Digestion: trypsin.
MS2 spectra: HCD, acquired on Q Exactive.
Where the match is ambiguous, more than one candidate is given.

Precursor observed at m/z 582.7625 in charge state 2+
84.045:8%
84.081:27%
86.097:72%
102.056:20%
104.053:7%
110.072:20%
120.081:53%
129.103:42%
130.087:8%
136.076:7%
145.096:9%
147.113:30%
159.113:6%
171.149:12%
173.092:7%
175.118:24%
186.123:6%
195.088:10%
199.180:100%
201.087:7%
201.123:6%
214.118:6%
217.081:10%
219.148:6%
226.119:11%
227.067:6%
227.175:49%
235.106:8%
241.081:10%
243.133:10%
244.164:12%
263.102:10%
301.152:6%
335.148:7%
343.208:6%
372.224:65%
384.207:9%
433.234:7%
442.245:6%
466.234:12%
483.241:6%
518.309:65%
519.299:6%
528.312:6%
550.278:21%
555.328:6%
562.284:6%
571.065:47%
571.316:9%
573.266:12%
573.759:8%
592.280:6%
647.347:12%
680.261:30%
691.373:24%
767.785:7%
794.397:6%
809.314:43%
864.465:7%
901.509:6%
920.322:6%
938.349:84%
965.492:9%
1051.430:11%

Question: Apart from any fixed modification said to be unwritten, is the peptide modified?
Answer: Affirmative: carbamidomethylation on C8.

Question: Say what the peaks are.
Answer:
175.118  y(1)
335.148  y(2)
680.261  y(5)
809.314  y(6)
938.349  y(7)
1051.430  y(8)
227.175  b(2)
199.180  a(2)
573.759  parent-H2O(2+)
84.045  E-H2O immonium
86.097  L/I immonium
102.056  E immonium

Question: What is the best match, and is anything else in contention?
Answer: LLEESEEC(cam)R, probability 0.99